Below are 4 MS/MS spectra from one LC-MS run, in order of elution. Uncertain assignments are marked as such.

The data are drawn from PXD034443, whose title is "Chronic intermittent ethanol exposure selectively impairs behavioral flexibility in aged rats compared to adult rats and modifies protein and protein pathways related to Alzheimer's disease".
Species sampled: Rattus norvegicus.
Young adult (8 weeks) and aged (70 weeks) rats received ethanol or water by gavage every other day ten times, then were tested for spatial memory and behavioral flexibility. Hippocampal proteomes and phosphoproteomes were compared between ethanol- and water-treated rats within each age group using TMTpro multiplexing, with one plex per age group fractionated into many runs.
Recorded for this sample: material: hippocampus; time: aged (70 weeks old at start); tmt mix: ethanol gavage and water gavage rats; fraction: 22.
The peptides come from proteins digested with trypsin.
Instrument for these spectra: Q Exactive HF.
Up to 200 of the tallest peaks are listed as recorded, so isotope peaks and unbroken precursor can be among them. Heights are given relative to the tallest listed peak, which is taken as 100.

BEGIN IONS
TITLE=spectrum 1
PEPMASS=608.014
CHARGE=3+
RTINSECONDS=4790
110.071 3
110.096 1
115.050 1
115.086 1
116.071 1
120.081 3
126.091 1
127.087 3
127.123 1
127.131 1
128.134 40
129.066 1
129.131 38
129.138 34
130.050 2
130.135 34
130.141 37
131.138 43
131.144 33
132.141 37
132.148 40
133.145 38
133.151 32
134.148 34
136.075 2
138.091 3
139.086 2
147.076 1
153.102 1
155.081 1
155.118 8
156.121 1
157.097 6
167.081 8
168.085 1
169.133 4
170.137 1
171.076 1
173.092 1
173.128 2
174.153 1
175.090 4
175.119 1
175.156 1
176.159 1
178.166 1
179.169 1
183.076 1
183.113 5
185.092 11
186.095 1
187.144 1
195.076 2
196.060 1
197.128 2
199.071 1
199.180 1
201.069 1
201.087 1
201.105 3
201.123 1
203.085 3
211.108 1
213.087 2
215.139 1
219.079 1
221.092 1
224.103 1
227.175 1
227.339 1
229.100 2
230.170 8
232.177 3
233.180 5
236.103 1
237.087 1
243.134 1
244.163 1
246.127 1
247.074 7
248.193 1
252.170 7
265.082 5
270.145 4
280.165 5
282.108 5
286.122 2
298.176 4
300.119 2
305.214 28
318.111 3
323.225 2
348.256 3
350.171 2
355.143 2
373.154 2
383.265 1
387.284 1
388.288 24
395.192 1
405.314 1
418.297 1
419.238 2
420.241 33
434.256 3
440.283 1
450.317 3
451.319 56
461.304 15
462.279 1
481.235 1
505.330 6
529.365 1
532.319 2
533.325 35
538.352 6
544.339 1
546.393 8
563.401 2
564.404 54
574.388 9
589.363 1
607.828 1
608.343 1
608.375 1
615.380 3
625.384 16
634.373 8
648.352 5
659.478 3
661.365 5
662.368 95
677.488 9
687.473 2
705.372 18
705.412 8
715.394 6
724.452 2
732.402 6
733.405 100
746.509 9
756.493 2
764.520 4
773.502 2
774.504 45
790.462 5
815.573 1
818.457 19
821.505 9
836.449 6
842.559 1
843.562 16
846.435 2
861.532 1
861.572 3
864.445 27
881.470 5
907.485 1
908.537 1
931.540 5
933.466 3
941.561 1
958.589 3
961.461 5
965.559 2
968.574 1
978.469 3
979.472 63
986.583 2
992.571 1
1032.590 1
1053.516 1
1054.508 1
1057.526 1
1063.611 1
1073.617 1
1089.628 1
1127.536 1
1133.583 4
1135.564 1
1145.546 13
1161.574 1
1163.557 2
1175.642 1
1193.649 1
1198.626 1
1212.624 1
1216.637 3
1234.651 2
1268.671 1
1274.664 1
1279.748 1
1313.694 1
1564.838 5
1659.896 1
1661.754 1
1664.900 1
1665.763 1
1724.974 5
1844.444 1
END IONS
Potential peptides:
  (+304.21)-DIEAMDPS(-18.01)ILK(+304.21) 60%
  (+304.21)-DIEAMD(-18.01)PSILK(+304.21) 25%
  something unlisted 15%
The peaks do not settle the modification site.
Peak labels (first sequence): 451.319 is y1 | 564.404 is y2 | 677.488 is y3 | 746.509 is y4 | 843.562 is y5 | 958.589 is y6 | 1089.628 is y7 | 420.241 is b1 | 533.325 is b2 | 662.368 is b3 | 733.405 is b4 | 864.445 is b5 | 979.472 is b6 | 1145.546 is b8 | 546.393 is y2-H2O | 659.478 is y3-H2O | 941.561 is y6-NH3 | 715.394 is b4-H2O | 846.435 is b5-H2O | 961.461 is b6-H2O | 1127.536 is b8-H2O | 505.330 is a2 | 634.373 is a3 | 705.412 is a4 | 836.449 is a5 | 139.086 is internal PS(-18.01)-CO | 155.118 is internal S(-18.01)I-CO | 167.081 is internal PS(-18.01) | 173.092 is internal EA-CO | 175.090 is internal AM-CO | 183.076 is internal EA-H2O | 183.113 is internal S(-18.01)I | 185.092 is internal DP-CO | 199.180 is internal IL-CO | 201.087 is internal EA | 203.085 is internal AM | 213.087 is internal DP | 215.139 is internal IE-CO | 219.079 is internal MD-CO | 227.175 is internal IL | 243.134 is internal IE | 247.074 is internal MD | 280.165 is internal PS(-18.01)I | 282.108 is internal DPS(-18.01) | 318.111 is internal AMD | 395.192 is internal DPS(-18.01)I | 305.214 is whole tag | 127.123 is reporter | 127.131 is reporter | 128.134 is reporter | 129.131 is reporter | 129.138 is reporter | 130.135 is reporter | 130.141 is reporter | 131.138 is reporter | 131.144 is reporter | 132.141 is reporter | 132.148 is reporter | 133.145 is reporter | 133.151 is reporter | 134.148 is reporter | 156.121 is internal S(-18.01)I-CO iso1 | 168.085 is internal PS(-18.01) iso1 | 186.095 is internal DP-CO iso1

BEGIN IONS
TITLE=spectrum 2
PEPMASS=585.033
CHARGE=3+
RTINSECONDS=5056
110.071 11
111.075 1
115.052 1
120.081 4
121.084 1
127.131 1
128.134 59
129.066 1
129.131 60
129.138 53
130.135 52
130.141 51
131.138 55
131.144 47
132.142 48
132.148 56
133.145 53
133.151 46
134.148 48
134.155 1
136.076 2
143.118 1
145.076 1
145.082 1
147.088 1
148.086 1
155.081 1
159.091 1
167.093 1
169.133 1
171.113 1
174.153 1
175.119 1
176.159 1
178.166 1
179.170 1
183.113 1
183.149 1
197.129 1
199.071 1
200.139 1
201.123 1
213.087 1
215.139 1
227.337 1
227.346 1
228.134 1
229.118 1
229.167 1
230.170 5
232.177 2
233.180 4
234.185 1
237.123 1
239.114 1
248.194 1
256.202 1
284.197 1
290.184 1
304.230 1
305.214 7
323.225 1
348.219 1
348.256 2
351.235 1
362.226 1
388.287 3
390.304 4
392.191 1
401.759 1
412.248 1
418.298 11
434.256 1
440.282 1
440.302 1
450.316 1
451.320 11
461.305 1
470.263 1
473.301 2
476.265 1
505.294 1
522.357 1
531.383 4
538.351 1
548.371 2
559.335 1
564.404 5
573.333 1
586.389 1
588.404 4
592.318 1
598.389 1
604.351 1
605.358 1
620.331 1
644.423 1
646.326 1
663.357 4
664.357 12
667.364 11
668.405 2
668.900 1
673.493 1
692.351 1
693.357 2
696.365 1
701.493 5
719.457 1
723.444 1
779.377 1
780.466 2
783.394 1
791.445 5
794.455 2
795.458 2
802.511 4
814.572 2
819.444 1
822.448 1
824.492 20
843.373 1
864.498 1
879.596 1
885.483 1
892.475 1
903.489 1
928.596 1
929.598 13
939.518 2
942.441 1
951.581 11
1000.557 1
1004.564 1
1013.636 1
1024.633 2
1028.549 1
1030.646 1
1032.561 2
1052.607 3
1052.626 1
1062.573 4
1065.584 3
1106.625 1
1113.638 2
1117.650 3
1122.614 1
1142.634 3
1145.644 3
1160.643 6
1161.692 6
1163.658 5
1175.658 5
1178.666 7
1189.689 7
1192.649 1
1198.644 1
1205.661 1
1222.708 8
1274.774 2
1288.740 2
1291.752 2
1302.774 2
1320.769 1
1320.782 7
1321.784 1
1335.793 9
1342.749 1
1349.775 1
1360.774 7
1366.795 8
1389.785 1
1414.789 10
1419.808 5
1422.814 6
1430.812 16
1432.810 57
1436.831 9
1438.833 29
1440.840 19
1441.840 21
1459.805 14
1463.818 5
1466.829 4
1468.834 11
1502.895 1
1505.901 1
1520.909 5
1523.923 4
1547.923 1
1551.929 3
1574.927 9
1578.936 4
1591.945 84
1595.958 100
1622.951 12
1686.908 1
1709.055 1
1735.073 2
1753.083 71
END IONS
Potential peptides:
  (+304.21)-ILGLLDTHLK(+304.21) with a sodium ion in place of a proton (+21.982 Da); the site is not settled 40%
  something unlisted 60%
Peak labels: 451.320 is y1 | 564.404 is y2 | 351.235 is y3++ | 802.511 is y4 | 401.759 is y4++ | 939.518 is y5 | 470.263 is y5++ | 1052.607 is y6 | 1222.708 is y8 | 1335.793 is y9 | 668.405 is y9++ | 418.298 is b1 | 531.383 is b2 | 588.404 is b3 | 701.493 is b4 | 814.572 is b5 | 951.581 is b6 | 1052.626 is b7 | 1189.689 is b8 | 1302.774 is b9 | 390.304 is a1 | 673.493 is a4 | 1024.633 is a7 | 1161.692 is a8 | 1274.774 is a9 | 1753.083 is precursor | 110.071 is immonium H | 305.214 is whole tag | 127.131 is reporter | 128.134 is reporter | 129.131 is reporter | 129.138 is reporter | 130.135 is reporter | 130.141 is reporter | 131.138 is reporter | 131.144 is reporter | 132.142 is reporter | 132.148 is reporter | 133.145 is reporter | 133.151 is reporter | 134.148 is reporter | 134.155 is reporter | 111.075 is immonium H iso1

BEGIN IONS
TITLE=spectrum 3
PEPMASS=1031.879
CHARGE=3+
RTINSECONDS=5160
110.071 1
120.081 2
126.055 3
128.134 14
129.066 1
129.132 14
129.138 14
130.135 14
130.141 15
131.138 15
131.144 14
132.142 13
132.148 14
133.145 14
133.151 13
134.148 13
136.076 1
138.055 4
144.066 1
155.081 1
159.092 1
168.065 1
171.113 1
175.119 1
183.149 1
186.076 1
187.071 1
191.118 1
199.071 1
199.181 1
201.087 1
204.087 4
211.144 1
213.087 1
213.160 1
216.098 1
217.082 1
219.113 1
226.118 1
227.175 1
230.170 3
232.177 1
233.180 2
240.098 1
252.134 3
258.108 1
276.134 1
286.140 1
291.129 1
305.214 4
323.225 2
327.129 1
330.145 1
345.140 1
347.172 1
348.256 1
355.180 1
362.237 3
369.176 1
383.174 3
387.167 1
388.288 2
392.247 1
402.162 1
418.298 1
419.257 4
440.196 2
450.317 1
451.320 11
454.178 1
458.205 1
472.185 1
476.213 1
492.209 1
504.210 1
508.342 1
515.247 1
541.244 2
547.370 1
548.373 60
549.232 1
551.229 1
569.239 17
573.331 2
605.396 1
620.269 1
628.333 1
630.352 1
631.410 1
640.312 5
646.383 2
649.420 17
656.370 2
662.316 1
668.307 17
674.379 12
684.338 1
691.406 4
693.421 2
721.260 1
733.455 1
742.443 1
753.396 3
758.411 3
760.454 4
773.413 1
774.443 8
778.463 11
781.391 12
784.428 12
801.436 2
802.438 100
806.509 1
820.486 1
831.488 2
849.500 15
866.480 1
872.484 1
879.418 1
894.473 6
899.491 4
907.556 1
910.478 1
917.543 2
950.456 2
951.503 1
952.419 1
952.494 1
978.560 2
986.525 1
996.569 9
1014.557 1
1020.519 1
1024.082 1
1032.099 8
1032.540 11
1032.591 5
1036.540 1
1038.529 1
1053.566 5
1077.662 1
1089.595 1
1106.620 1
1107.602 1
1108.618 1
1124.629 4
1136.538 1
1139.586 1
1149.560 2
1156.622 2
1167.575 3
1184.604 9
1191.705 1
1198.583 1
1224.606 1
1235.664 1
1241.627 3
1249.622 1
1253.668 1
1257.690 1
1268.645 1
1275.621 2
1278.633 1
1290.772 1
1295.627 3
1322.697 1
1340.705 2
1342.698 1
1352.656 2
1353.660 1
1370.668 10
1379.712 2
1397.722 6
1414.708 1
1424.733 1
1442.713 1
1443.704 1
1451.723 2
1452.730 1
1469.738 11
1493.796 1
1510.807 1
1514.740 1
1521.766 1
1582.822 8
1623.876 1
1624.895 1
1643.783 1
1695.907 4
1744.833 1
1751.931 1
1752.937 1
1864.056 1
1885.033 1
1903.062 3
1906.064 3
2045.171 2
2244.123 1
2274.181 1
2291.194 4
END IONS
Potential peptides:
  (+304.21)-GGPGTQPPGMGEVLLGSEQFAETPK(+304.21) picked at isotope +1 99%
Peak labels: 451.320 is y1 | 548.373 is y2 | 649.420 is y3 | 778.463 is y4 | 849.500 is y5 | 996.569 is y6 | 1124.629 is y7 | 1253.668 is y8 | 1340.705 is y9 | 1397.722 is y10 | 1510.807 is y11 | 2291.194 is y19 | 362.237 is b1 | 419.257 is b2 | 573.331 is b4 | 674.379 is b5 | 802.438 is b6 | 899.491 is b7 | 1053.566 is b9 | 1184.604 is b10 | 1241.627 is b11 | 1370.668 is b12 | 1469.738 is b13 | 1582.822 is b14 | 1695.907 is b15 | 1752.937 is b16 | 2244.123 is b20 | 631.410 is y3-H2O | 760.454 is y4-H2O | 831.488 is y5-H2O | 978.560 is y6-H2O | 1106.620 is y7-H2O | 1107.602 is y7-NH3 | 1235.664 is y8-H2O | 1322.697 is y9-H2O | 1379.712 is y10-H2O | 2274.181 is y19-NH3 | 656.370 is b5-H2O | 784.428 is b6-H2O | 1036.540 is b9-NH3 | 1167.575 is b10-NH3 | 1224.606 is b11-NH3 | 1352.656 is b12-H2O | 1451.723 is b13-H2O | 646.383 is a5 | 774.443 is a6 | 155.081 is internal GP | 171.113 is internal LG | 187.071 is internal GE | 191.118 is internal FA-CO | 199.071 is internal SE-H2O | 199.181 is internal LL-CO | 201.087 is internal AE | 213.160 is internal VL | 217.082 is internal SE | 219.113 is internal FA | 226.118 is internal QP | 227.175 is internal LL | 240.098 is internal EQ-H2O | 252.134 is internal PPG | 258.108 is internal EQ | 276.134 is internal QF | 286.140 is internal GEV | 327.129 is internal SEQ-H2O | 345.140 is internal SEQ | 347.172 is internal QFA | 383.174 is internal PPGM | 402.162 is internal GSEQ | 440.196 is internal PPGMG | 472.185 is internal PGMGE | 476.213 is internal EQFA | 492.209 is internal SEQF | 569.239 is internal PPGMGE | 120.081 is immonium F | 305.214 is whole tag | 128.134 is reporter | 129.132 is reporter | 129.138 is reporter | 130.135 is reporter | 130.141 is reporter | 131.138 is reporter | 131.144 is reporter | 132.142 is reporter | 132.148 is reporter | 133.145 is reporter | 133.151 is reporter | 134.148 is reporter | 1353.660 is b12-H2O iso1 | 1452.730 is b13-H2O iso1

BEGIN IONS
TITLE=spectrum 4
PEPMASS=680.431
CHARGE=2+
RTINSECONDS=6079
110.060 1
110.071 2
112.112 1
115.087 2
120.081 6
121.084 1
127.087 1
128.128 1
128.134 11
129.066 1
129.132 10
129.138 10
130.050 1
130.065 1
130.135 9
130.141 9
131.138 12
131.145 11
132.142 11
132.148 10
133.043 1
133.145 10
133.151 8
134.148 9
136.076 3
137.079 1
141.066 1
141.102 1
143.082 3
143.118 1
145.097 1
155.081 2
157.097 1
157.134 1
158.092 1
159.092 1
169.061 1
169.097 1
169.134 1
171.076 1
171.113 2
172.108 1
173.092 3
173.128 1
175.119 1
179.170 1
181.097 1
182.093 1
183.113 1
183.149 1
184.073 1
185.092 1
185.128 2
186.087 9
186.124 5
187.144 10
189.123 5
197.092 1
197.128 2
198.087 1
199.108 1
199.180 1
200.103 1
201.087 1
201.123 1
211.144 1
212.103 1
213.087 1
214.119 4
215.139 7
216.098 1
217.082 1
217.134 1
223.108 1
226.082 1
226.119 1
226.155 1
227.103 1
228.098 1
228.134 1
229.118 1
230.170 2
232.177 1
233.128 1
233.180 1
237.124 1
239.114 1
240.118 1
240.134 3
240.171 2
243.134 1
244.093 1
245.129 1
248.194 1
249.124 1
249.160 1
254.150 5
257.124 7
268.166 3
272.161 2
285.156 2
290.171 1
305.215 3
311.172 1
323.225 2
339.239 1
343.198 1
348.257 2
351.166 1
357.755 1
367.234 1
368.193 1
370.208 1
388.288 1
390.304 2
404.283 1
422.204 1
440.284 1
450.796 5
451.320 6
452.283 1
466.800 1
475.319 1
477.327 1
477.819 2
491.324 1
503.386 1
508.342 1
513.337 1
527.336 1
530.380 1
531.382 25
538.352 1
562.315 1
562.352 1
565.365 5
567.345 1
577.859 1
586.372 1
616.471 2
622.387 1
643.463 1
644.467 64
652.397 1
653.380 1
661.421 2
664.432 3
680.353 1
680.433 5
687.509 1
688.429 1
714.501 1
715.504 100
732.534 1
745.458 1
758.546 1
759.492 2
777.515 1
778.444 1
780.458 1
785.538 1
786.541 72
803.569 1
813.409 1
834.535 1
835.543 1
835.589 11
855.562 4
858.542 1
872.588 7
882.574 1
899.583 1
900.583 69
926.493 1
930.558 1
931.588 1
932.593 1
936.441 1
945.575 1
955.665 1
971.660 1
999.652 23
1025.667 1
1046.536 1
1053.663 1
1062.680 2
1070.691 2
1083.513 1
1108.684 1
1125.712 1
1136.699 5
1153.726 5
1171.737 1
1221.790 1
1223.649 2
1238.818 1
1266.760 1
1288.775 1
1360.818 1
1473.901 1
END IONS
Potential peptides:
  (+304.21)-LLLAANVATLG 99%
Peak labels: 189.123 is y2 | 290.171 is y3 | 531.382 is b2 | 644.467 is b3 | 715.504 is b4 | 786.541 is b5 | 900.583 is b6 | 999.652 is b7 | 1070.691 is b8 | 1171.737 is b9 | 171.113 is y2-H2O | 272.161 is y3-H2O | 343.198 is y4-H2O | 882.574 is b6-H2O | 1053.663 is b8-NH3 | 1153.726 is b9-H2O | 390.304 is a1 | 503.386 is a2 | 616.471 is a3 | 687.509 is a4 | 758.546 is a5 | 872.588 is a6 | 971.660 is a7 | 680.433 is precursor++ | 115.087 is internal AA-CO | 143.082 is internal AA | 145.097 is internal AT-CO | 155.081 is internal AT-H2O | 157.134 is internal LA-CO | 158.092 is internal AN-CO | 173.092 is internal AT | 185.128 is internal LA | 186.087 is internal AN | 186.124 is internal NV-CO | 187.144 is internal TL-CO | 197.128 is internal TL-H2O | 214.119 is internal NV | 215.139 is internal TL | 257.124 is internal AAN | 285.156 is internal ANV | 370.208 is internal LAAN | 305.215 is whole tag | 128.128 is reporter | 128.134 is reporter | 129.132 is reporter | 129.138 is reporter | 130.135 is reporter | 130.141 is reporter | 131.138 is reporter | 131.145 is reporter | 132.142 is reporter | 132.148 is reporter | 133.145 is reporter | 133.151 is reporter | 134.148 is reporter